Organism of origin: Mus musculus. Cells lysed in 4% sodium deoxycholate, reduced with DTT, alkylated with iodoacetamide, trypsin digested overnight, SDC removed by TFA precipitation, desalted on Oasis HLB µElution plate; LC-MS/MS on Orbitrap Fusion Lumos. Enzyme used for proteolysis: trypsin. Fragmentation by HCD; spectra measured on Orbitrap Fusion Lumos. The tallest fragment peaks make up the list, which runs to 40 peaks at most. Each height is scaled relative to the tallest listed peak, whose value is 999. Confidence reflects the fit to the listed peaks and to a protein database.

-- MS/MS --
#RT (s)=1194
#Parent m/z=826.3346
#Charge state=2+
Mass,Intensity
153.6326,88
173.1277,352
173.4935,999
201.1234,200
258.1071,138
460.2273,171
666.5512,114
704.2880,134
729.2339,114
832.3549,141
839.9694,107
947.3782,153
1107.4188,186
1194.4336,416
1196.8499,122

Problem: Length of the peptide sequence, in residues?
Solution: Residues: 14.

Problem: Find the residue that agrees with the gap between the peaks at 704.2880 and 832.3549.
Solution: The interval measures 128.0669 and matches glutamine (Q), residue mass 128.0586.

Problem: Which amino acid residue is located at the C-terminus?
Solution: R, arginine.

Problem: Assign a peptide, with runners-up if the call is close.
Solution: SIEQSC[+57.0215]DQDENGNR [very strong, 99%]

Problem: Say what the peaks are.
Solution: [(173.1277, "a(2)"), (201.1234, "b(2)"), (258.1071, "int. EQ"), (460.2273, "y(4)"), (704.2880, "y(6)"), (832.3549, "y(7)"), (947.3782, "y(8)"), (1107.4188, "y(9)"), (1194.4336, "y(10)")]

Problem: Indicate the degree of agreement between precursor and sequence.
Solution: Compared with the calculated m/z (826.3343), the error amounts to +0.4 ppm.